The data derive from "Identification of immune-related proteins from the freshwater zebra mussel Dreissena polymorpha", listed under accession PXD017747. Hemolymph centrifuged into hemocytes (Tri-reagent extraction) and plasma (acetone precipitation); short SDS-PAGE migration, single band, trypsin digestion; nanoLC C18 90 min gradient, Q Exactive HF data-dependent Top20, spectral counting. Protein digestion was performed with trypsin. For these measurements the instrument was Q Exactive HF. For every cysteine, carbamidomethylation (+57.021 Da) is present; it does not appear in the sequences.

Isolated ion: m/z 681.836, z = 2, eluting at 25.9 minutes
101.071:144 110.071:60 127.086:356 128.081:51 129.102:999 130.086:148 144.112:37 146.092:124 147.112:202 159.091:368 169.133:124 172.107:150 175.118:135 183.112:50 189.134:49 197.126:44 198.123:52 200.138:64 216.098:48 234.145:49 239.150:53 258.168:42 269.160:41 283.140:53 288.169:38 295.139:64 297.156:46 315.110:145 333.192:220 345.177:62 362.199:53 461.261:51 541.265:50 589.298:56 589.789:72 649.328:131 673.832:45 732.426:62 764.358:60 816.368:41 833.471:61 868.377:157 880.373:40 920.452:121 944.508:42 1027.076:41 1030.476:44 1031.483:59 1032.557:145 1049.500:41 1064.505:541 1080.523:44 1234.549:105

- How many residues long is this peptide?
  12 amino acid residues.

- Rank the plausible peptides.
  KANEGVDTSQWK
P(correct): 99%

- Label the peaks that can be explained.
  147.112 y(1), 333.192 y(2), 649.328 y(5), 764.358 y(6), 920.452 y(8), 1049.500 y(9), 1234.549 y(11), 200.138 b(2), 1030.476 b(10), 129.102 y(1)-H2O, 130.086 y(1)-NH3, 1031.483 y(9)-H2O, 183.112 b(2)-NH3, 297.156 b(3)-NH3, 101.071 imm Q, 159.091 imm W